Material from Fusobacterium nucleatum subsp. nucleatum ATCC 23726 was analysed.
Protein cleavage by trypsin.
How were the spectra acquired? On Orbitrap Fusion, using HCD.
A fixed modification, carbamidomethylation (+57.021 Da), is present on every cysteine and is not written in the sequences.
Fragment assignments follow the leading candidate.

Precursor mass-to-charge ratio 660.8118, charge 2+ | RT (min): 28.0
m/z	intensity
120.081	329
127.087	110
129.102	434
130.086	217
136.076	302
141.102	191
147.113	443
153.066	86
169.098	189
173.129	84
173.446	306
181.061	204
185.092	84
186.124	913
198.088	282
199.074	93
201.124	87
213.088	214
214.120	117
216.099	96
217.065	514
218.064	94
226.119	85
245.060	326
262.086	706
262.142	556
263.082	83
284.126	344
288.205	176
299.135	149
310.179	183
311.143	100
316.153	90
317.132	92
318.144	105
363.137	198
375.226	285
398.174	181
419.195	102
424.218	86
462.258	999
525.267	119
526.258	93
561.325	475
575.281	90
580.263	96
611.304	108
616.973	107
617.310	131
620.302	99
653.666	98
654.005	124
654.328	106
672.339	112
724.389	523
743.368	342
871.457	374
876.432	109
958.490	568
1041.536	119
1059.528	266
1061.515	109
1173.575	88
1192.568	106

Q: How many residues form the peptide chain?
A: Its length is 11 residues.

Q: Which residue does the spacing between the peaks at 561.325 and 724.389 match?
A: The separation is 163.064, consistent with tyrosine (Y) at residue mass 163.063.

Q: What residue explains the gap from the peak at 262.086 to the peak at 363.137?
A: It works out to 101.051, which fits threonine (T) (residue mass 101.048).

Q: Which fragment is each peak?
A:
147.113,y1 +K
262.142,y2 +D
375.226,y3 +L
462.258,y4 +S
561.325,y5 +V
724.389,y6 +Y
871.457,y7 +F
958.490,y8 +S
1059.528,y9 +T
1173.575,y10 +N
262.086,b2 +M(ox)N
363.137,b3 +T
129.102,y1-H2O
130.086,y1-NH3
1041.536,y9-H2O
198.088,b2-CH4SO
245.060,b2-NH3
299.135,b3-CH4SO
173.129,internal SL-CO
201.124,internal SL
216.099,internal NT
316.153,internal SLD
398.174,internal SFY
120.081,F immonium
136.076,Y immonium

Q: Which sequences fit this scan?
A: M(ox)NTSFYVSLDK
How sure: confident
Likely co-fragmented peptide: NVPDAYKNTTGFFTNYK (3+, m/z 660.66): b2 214.120, y2 310.179, y3 424.218, y4 525.267, y5 672.339, y7 876.432, y10 1192.568